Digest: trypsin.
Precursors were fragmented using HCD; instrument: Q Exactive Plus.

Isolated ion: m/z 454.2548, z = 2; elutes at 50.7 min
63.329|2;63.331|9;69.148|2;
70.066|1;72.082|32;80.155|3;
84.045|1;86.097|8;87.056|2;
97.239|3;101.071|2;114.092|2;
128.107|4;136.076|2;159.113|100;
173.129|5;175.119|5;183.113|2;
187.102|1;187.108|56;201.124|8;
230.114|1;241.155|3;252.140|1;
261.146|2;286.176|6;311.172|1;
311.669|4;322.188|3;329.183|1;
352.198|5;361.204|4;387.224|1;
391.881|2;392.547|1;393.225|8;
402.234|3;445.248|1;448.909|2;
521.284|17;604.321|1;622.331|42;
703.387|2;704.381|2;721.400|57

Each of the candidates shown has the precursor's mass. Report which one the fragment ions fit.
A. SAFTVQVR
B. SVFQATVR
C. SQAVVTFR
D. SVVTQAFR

(D)
The b and y ions that match come to 1 for A, 4 for B, 2 for C and 12 for D.

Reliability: 99%
Fragment matches:
a2	159.11
y6	721.40
b2	187.11
y5	622.33
imm(V)	72.08
y4	521.28
internal VT	201.12
y3	393.23
b3	286.18
y1	175.12
internal VT-CO	173.13
y6-H2O++	352.20
y5++	311.67
y6++	361.20
y2	322.19
internal VT-H2O	183.11
y4++	261.15
imm(Q)	101.07
y6-H2O	703.39
y5-H2O	604.32
b4	387.22
internal TQ	230.11
internal VTQ-H2O	311.17
imm(Q-NH3)	84.05
internal VTQ	329.18
parent-H2O++	445.25